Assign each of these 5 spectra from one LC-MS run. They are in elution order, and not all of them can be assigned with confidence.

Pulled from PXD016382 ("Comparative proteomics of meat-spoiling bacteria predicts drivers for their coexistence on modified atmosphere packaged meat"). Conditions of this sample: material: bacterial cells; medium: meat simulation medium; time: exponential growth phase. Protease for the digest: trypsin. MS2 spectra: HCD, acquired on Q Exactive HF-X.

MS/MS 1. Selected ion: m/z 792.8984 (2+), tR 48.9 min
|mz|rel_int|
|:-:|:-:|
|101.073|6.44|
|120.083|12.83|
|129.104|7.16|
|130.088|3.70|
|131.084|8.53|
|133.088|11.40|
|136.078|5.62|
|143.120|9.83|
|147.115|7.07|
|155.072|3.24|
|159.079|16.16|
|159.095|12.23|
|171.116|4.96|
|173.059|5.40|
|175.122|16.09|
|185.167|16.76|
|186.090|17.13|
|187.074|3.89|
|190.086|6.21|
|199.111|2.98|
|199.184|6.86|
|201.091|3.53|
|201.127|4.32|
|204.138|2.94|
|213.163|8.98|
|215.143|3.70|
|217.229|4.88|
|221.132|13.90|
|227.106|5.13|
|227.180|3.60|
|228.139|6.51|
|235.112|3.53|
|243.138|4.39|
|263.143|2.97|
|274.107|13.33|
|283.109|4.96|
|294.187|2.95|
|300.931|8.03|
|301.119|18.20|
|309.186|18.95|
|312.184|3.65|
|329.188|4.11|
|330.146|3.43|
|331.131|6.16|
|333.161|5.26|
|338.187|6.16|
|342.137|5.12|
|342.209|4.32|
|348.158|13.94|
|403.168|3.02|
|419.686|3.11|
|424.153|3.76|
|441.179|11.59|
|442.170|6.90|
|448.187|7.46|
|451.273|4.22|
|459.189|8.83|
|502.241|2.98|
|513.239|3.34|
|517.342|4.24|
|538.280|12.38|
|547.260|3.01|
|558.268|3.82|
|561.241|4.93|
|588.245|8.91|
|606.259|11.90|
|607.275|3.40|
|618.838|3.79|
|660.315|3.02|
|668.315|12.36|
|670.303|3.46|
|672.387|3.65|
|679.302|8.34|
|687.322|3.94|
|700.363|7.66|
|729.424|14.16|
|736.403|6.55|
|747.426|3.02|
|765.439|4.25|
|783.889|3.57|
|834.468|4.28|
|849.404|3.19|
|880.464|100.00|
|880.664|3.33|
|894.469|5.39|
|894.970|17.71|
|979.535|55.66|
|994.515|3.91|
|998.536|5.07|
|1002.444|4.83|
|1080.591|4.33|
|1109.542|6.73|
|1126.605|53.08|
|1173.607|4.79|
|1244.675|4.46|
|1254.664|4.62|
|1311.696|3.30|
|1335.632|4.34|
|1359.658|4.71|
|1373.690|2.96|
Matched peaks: 175.122 (y1 +R) | 338.187 (y2 +Y) | 451.273 (y3 +L) | 765.439 (y7) | 880.464 (y8 +S[+27.9949]) | 979.535 (y9 +V) | 1126.605 (y10 +F) | 1254.664 (y11 +Q) | 1311.696 (y12 +G) | 159.079 (b2 +SA) | 274.107 (b3 +D) | 331.131 (b4 +G) | 459.189 (b5 +Q) | 606.259 (b6 +F) | 747.426 (y7-H2O) | 441.179 (b5-H2O) | 588.245 (b6-H2O) | 687.322 (b7-H2O) | 131.084 (a2) | 783.889 (p-H2O^2) | 173.059 (DG internal) | 186.090 (GQ internal) | 187.074 (AD internal) | 199.184 (IL-CO internal) | 201.127 (SI internal) | 227.180 (IL internal) | 301.119 (DGQ internal) | 333.161 (GQF internal) | 448.187 (DGQF internal) | 101.073 (imm(Q)) | 120.083 (imm(F)) | 136.078 (imm(Y))
Call: SADGQFVS[+27.9949]GGSILYR - 85% or SADGQFVSGGS[+27.9949]ILYR - 5%
Localization is not certain.
Molecular formula: C69H105N19O24 | Theoretical neutral mass: 1583.7580 Da | Matched intensity: 52% | Cleavages seen: 10 of 14 | Protein match: Large ribosomal subunit protein bL27 (rpmA, A0A1D2LZK1) | Location: 34-48 | Measured neutral mass: 1583.782 Da

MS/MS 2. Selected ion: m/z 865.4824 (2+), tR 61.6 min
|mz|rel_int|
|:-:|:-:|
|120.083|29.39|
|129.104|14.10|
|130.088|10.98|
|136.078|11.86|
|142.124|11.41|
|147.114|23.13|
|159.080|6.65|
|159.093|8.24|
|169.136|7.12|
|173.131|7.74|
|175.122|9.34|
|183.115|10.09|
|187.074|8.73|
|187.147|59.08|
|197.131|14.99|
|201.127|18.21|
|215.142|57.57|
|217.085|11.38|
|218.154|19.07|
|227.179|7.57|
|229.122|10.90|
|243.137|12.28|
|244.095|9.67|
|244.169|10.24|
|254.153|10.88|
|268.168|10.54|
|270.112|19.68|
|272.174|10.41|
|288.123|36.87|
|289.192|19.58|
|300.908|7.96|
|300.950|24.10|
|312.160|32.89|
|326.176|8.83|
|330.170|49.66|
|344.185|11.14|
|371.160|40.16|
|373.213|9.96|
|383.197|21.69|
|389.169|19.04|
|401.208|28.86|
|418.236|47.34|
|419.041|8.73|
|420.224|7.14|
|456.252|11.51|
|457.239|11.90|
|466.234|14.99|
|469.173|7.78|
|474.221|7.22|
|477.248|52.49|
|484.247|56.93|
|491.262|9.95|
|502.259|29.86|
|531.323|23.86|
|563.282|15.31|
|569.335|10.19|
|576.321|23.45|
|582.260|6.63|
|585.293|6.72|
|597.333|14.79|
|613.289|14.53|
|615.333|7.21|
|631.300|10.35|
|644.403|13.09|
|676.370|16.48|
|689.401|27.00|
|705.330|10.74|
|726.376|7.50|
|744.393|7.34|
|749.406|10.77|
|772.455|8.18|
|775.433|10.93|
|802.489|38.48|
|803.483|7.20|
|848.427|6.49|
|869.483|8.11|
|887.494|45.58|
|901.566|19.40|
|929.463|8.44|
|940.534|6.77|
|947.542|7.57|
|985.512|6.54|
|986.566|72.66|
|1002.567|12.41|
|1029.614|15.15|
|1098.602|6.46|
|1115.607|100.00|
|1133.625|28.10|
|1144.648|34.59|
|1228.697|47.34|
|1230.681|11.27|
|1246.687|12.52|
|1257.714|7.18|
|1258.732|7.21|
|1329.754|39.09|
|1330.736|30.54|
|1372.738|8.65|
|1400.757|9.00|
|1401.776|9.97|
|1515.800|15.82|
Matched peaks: 147.114 (y1 +K) | 218.154 (y2 +A) | 289.192 (y3 +A) | 418.236 (y4 +E) | 531.323 (y5 +I) | 644.403 (y6 +L) | 772.455 (y7 +Q) | 887.494 (y8 +S[+27.9949]) | 986.566 (y9 +V) | 1115.607 (y10 +E) | 1228.697 (y11 +L) | 1329.754 (y12 +T) | 1515.800 (y14 +DA) | 215.142 (b2 +IT) | 330.170 (b3 +D) | 401.208 (b4 +A) | 502.259 (b5 +T) | 615.333 (b6 +L) | 744.393 (b7 +E) | 129.104 (y1-H2O) | 130.088 (y1-NH3) | 201.127 (y2-NH3) | 869.483 (y8-H2O) | 749.406 (y14-H2O^2) | 197.131 (b2-H2O) | 312.160 (b3-H2O) | 383.197 (b4-H2O) | 484.247 (b5-H2O) | 597.333 (b6-H2O) | 726.376 (b7-H2O) | 187.147 (a2) | 373.213 (a4) | 159.080 (DA-CO internal) | 187.074 (DA internal) | 217.085 (TD internal) | 227.179 (LI internal) | 229.122 (EV internal) | 243.137 (LE internal) | 244.095 (S[+27.9949]Q internal) | 270.112 (TDA-H2O internal) | 288.123 (TDA internal) | 326.176 (TLE-H2O internal) | 344.185 (TLE internal) | 389.169 (TDAT internal) | 456.252 (VS[+27.9949]QL internal) | 457.239 (LEVS[+27.9949] internal)
Call: ITDATLEVS[+27.9949]QLIEAAK - 90%
Molecular formula: C75H128N18O28 | Theoretical neutral mass: 1728.9145 Da | Matched intensity: 59% | Cleavages seen: 14 of 15 | Protein match: Acetaldehyde dehydrogenase (BTBSAS_20015, A0A1D2LUF8) | Location: 4-19 | Measured neutral mass: 1728.950 Da

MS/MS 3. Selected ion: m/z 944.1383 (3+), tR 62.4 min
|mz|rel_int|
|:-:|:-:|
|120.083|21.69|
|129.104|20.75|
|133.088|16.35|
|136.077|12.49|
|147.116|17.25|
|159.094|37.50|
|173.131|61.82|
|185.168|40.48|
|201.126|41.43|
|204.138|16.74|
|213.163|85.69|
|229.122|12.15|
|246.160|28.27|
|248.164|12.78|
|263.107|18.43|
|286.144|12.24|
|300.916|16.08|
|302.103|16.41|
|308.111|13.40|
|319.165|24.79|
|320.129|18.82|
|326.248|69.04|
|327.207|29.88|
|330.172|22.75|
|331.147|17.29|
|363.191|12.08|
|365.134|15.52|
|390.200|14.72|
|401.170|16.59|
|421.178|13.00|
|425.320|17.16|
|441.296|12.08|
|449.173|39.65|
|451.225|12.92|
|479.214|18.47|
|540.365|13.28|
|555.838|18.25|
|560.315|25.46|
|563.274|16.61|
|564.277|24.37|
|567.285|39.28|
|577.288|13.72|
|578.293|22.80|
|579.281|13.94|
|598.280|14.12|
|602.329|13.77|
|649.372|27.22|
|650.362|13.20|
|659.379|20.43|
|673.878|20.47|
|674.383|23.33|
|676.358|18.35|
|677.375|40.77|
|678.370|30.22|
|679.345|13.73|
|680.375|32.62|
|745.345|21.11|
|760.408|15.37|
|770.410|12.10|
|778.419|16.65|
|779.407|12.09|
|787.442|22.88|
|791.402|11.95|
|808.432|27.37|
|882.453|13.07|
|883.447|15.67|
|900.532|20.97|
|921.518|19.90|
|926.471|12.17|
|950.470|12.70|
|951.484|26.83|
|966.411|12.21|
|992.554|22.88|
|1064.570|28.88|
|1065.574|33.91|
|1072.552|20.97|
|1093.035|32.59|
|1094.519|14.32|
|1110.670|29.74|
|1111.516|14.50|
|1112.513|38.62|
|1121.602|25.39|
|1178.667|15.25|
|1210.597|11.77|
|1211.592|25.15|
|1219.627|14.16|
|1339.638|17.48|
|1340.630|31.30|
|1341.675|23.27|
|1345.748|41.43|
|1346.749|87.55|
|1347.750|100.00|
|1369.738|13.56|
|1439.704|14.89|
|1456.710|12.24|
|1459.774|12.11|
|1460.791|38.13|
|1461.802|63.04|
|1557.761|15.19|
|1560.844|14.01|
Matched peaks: 147.116 (y1 +K) | 390.200 (y4 +DGA) | 560.315 (y6 +GI) | 659.379 (y7 +V) | 787.442 (y8 +Q) | 900.532 (y9 +I) | 1110.670 (y11 +PL) | 555.838 (y11^2) | 1369.738 (y14 +GDS) | 778.419 (y15^2 +W) | 129.104 (y1-H2O) | 201.126 (y2-NH3) | 770.410 (y8-NH3) | 159.094 (imm(W))
Call: TEWNEQGLMQGWGDSPLIQVGIDGAK isolated at M+1 - 85% or another sequence or form - 15%
Molecular formula: C124H189N33O41S | Theoretical neutral mass: 2828.3439 Da | Matched intensity: 13% | Cleavages seen: 9 of 25 | Protein match: Putative phosphoglycerate mutase (BTBSAS_60053, A0A2X0Q2N4) | Location: 15-40 | Measured neutral mass: 2829.393 Da (M+1 peak)

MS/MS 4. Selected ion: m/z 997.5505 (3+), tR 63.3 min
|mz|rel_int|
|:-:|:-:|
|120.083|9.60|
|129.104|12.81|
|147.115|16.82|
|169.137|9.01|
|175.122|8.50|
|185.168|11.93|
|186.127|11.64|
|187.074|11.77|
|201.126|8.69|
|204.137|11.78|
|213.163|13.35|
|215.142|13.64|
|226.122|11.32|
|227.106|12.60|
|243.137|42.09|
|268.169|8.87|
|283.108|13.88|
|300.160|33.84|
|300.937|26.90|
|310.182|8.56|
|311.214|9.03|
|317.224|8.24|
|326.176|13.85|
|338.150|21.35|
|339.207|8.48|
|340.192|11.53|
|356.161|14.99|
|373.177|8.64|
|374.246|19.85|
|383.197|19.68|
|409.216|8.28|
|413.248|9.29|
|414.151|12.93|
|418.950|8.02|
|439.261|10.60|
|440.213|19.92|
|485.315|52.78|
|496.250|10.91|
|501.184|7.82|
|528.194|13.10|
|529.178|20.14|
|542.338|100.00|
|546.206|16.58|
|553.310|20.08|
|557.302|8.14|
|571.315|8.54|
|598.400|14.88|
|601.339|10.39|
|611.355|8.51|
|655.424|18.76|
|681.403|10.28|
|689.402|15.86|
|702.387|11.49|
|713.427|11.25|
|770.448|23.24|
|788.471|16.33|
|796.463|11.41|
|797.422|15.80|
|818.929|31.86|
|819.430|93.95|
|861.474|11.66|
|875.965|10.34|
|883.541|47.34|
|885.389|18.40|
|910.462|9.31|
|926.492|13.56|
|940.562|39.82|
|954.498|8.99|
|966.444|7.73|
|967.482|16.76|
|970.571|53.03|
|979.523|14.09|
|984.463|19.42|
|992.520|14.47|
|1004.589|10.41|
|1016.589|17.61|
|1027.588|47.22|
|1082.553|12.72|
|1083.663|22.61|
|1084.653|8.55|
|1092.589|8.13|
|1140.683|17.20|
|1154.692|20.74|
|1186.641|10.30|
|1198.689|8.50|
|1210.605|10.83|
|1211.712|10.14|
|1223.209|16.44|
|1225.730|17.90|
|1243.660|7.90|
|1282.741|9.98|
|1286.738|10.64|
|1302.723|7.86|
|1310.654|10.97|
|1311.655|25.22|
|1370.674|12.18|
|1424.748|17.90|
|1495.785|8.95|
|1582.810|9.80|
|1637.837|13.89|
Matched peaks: 147.115 (y1 +K) | 317.224 (y3 +GI) | 485.315 (y5 +PA) | 598.400 (y6 +I) | 713.427 (y7 +D) | 883.541 (y9 +GL) | 970.571 (y10 +S) | 1083.663 (y11 +I) | 542.338 (y11^2) | 1154.692 (y12 +A) | 1225.730 (y13 +A) | 1223.209 (y24^2) | 187.074 (b2 +EG) | 546.206 (b6) | 885.389 (b9 +PEL) | 984.463 (b10 +V) | 954.498 (b19^2) | 129.104 (y1-H2O) | 283.108 (b4-H2O) | 414.151 (b5-H2O) | 528.194 (b6-H2O) | 529.178 (b6-NH3) | 966.444 (b10-H2O) | 910.462 (b18-NH3^2) | 226.122 (PAG internal) | 326.176 (PVE internal) | 339.207 (IPAG internal) | 340.192 (PEL internal) | 373.177 (SGLD internal) | 439.261 (PELV internal) | 681.403 (PELVGK[+57.0215] internal)
Call: EGGGMNPELVGK[+57.0215]PVETLAAISGLDIPAGIK - 45% or EGGGMNPELVGKPVE[+57.0215]TLAAISGLDIPAGIK - 25% or another sequence or form - 30%
Localization is not certain.
Measured neutral mass: 2989.630 Da

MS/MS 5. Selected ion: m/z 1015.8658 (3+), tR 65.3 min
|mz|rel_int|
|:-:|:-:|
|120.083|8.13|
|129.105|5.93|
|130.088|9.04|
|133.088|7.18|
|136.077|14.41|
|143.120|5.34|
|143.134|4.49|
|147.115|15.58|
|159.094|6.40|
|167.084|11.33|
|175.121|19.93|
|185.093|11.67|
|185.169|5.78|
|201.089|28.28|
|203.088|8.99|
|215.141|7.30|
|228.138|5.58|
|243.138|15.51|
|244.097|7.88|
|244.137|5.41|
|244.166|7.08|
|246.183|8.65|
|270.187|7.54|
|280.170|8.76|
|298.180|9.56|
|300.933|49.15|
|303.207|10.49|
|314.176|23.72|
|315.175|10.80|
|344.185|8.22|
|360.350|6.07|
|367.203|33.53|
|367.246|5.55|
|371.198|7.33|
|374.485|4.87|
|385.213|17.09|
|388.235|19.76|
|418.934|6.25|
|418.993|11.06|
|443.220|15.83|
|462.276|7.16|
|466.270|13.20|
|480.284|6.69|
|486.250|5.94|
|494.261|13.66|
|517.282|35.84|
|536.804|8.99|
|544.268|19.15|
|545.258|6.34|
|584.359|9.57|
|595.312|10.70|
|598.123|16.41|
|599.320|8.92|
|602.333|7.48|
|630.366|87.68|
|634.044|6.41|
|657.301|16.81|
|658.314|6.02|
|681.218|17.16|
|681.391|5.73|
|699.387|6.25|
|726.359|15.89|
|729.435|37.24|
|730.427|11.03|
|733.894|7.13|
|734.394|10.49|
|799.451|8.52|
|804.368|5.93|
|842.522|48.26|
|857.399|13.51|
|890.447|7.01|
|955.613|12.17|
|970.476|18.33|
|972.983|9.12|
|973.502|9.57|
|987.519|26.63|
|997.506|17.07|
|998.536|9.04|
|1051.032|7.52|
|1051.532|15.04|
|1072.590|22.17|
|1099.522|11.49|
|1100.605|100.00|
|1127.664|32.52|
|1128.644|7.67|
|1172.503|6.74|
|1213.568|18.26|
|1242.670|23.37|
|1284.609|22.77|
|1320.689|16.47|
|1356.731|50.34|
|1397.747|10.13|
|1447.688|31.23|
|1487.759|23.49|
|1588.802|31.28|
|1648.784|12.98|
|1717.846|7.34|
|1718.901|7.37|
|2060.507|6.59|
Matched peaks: 147.115 (y1 +K) | 246.183 (y2 +V) | 303.207 (y3 +G) | 466.270 (y4 +Y) | 595.312 (y5 +E) | 726.359 (y6 +M) | 857.399 (y7 +M) | 970.476 (y8 +L) | 1099.522 (y9 +E) | 1213.568 (y10 +N) | 1284.609 (y11 +A) | 1447.688 (y12 +Y) | 972.983 (y17^2) | 584.359 (b5) | 799.451 (b8 +GTG) | 987.519 (b10 +MG) | 494.261 (b10^2) | 1100.605 (b11 +I) | 599.320 (b12^2 +P) | 1397.747 (b14 +SI) | 699.387 (b14^2) | 973.502 (b19^2) | 129.105 (y1-H2O) | 130.088 (y1-NH3) | 733.894 (b15-H2O^2) | 734.394 (b15-NH3^2) | 280.170 (IPS-H2O internal) | 298.180 (IPS internal) | 385.213 (PSIS internal) | 136.077 (imm(Y))
Call: RISVQGTGMGIPSISIYANELMMEYGVK isolated at M+1 - 99%
Molecular formula: C133H218N34O41S3 | Theoretical neutral mass: 3043.5181 Da | Matched intensity: 31% | Cleavages seen: 18 of 27 | Protein match: Purine nucleoside phosphorylase DeoD-type (deoD, A0A1D2K8X1) | Location: 56-83 | Measured neutral mass: 3044.576 Da (M+1 peak)